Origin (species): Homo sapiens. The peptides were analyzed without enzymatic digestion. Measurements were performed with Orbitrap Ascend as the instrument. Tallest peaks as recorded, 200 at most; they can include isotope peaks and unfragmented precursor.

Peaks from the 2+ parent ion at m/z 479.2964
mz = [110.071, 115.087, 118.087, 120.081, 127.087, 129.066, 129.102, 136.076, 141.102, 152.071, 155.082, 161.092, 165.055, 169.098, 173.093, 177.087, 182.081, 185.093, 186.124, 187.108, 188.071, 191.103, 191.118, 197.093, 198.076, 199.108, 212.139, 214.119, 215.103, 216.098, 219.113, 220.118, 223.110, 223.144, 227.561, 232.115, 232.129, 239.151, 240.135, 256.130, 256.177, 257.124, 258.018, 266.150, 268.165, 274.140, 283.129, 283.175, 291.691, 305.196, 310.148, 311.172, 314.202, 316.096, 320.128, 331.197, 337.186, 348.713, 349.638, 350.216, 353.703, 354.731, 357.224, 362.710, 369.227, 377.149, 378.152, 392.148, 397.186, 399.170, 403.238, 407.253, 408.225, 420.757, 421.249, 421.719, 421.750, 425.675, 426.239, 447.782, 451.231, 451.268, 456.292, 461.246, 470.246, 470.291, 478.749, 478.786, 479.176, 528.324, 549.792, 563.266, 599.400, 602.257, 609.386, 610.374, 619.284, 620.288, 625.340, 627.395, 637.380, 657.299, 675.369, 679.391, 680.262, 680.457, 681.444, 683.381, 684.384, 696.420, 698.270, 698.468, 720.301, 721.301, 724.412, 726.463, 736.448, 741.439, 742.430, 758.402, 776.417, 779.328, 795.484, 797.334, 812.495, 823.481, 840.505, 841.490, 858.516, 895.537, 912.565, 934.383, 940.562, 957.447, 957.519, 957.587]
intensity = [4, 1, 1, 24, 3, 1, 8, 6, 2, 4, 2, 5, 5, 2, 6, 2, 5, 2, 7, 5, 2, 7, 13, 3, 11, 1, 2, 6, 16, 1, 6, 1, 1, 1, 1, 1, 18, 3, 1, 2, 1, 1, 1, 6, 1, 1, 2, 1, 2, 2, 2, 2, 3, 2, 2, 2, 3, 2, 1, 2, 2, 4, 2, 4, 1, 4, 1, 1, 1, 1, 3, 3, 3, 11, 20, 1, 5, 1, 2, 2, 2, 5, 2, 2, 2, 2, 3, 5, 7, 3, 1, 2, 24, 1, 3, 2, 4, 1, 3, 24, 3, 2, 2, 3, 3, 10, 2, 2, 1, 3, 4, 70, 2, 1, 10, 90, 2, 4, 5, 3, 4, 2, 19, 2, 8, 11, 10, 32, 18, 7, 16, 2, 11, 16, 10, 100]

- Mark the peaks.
  118.09 y_1 | 214.12 y_2-H2O | 215.10 y_2-NH3 | 232.13 y_2 | 239.15 b_2-NH3 | 256.18 b_2 | 305.20 b_6-H2O(2+) | 314.20 b_6(2+) | 331.20 y_3 | 354.73 b_7-H2O(2+) | 420.76 b_8(2+) | 421.25 y_8-NH3(2+) | 421.75 y_8-NH3(2+)+i | 470.29 precursor-H2O(2+) | 528.32 b_5 | 599.40 a_6 | 609.39 b_6-H2O | 627.40 b_6 | 698.47 a_7 | 726.46 b_7 | 823.48 b_8-NH3 | 840.51 b_8 | 841.49 y_8-NH3 | 858.52 y_8 | 957.59 precursor

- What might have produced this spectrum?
  VRKGSVVNV (0.99)

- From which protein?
  Misshapen-like kinase 1 (MINK1, Q8N4C8), residues 989 to 997.